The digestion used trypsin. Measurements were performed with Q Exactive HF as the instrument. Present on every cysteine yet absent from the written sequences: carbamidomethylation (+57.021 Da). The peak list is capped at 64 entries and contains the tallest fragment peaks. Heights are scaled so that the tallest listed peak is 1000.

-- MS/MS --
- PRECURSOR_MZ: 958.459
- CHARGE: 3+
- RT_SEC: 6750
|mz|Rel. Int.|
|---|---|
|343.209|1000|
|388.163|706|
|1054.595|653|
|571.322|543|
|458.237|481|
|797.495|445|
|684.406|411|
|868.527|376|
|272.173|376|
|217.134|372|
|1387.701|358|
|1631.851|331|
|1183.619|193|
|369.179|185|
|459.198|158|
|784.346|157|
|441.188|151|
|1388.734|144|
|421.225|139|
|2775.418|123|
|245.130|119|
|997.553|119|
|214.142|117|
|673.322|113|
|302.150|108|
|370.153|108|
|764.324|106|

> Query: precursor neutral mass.
The value is 2872.355 Da, the product of (m/z − 1.00728) and 3.

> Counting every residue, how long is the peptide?
Length: 27 residues.

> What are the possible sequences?
- NSWAPVGDTEGQPFGFEGEALLIDAPR - 99%

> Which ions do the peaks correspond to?
272.173 is y2 | 343.209 is y3 | 458.237 is y4 | 571.322 is y5 | 684.406 is y6 | 797.495 is y7 | 868.527 is y8 | 997.553 is y9 | 1054.595 is y10 | 1183.619 is y11 | 1631.851 is y15 | 388.163 is b3 | 459.198 is b4 | 370.153 is b3-H2O | 441.188 is b4-H2O | 217.134 is int. PF-CO | 245.130 is int. PF | 302.150 is int. PFG | 369.179 is int. PVGD

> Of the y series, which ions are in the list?
y2, y3, y4, y5, y6, y7, y8, y9, y10, y11 and y15.